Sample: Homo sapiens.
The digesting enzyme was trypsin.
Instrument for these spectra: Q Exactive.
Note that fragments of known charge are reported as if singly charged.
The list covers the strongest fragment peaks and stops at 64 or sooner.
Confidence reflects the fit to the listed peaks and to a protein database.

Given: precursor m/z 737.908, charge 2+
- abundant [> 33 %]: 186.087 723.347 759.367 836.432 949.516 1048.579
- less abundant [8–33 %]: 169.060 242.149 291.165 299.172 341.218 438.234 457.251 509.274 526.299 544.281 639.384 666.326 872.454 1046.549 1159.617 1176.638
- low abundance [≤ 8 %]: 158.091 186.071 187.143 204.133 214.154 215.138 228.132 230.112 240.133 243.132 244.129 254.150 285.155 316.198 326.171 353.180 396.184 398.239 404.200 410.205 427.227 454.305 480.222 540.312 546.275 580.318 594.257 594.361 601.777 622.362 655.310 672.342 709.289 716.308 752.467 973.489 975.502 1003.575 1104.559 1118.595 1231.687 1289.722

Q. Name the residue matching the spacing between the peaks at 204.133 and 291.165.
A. The separation is 87.032, consistent with serine (S) at residue mass 87.032.

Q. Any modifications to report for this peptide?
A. No, nothing to report.

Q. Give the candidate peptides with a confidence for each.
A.
#1 GQIQVILGPMFSGK | 0.99

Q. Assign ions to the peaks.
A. 723.347 (y7), 949.516 (y9), 186.087 (b2), 836.432 (y8), 1048.579 (y10), 666.326 (y6), 299.172 (b3), 1176.638 (y11), 242.149 (internal QI), 1159.617 (y11-NH3), 169.060 (b2-NH3), 341.218 (internal IQV), 526.299 (b5), 291.165 (y3), 438.234 (y4), 639.384 (b6), 509.274 (b5-NH3), 1289.722 (y12), 427.227 (b4), 410.205 (b4-NH3), 580.318 (y11-NH3^2+), 454.305 (internal IQVI), 214.154 (internal QI-CO), 622.362 (b6-NH3), 752.467 (b7), 228.132 (internal QV), 204.133 (y2), 158.091 (a2)